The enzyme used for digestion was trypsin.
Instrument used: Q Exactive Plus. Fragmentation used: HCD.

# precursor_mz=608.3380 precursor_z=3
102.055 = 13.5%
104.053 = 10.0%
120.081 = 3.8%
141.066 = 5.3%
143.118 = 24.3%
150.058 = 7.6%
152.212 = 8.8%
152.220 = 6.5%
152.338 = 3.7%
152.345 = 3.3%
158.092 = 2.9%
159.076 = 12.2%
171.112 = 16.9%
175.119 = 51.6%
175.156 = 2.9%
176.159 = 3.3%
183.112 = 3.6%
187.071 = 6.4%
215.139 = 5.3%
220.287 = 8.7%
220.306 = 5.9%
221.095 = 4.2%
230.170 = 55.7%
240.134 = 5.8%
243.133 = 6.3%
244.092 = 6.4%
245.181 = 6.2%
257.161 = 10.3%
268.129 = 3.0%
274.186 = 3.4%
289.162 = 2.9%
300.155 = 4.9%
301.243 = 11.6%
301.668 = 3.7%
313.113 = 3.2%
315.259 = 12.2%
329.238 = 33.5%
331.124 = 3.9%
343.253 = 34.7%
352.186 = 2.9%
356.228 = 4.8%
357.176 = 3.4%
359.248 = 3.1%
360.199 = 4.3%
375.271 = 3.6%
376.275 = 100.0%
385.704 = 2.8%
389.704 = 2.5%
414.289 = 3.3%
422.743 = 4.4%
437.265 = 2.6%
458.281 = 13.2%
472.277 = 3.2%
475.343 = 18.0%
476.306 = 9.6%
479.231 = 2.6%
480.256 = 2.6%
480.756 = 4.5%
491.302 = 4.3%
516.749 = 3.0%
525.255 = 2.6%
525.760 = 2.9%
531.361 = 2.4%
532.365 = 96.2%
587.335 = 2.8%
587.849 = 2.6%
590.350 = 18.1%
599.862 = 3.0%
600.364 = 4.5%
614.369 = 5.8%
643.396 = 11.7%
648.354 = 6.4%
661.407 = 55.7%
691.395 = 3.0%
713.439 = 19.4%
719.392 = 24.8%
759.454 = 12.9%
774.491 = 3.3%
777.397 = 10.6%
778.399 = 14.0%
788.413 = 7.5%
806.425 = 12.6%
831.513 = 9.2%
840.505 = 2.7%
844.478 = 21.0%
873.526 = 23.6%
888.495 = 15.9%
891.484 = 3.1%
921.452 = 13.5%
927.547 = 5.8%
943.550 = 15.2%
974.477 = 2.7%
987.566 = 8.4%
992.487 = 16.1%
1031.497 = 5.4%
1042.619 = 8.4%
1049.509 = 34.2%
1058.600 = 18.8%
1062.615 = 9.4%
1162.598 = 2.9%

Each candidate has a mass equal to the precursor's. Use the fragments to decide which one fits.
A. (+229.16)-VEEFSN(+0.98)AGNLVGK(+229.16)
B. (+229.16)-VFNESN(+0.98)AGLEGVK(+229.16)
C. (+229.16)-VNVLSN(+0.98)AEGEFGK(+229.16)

The answer is B.

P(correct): 99%
Annotation: 102.06 is Imm-E; 120.08 is Imm-F; 143.12 is GL-CO internal; 159.08 is N(+0.98)A-CO internal; 171.11 is GL internal; 187.07 is N(+0.98)A internal; 215.14 is LE-CO internal; 230.17 is cleaved tag; 243.13 is LE internal; 244.09 is NE internal; 300.16 is GLE internal; 301.24 is a1+; 313.11 is NES-H2O internal; 329.24 is b1+; 331.12 is NES internal; 357.18 is N(+0.98)AGL internal; 359.25 is y1-NH3+; 376.28 is y1+; 475.34 is y2+; 476.31 is b2+; 532.37 is y3+; 590.35 is b3+; 643.40 is y4-H2O+; 661.41 is y4+; 691.40 is a4+; 719.39 is b4+; 774.49 is y5+; 788.41 is b5-H2O+; 806.43 is b5+; 831.51 is y6+; 921.45 is b6+; 974.48 is b7-H2O+; 992.49 is b7+; 1031.50 is b8-H2O+; 1049.51 is b8+; 1162.60 is b9+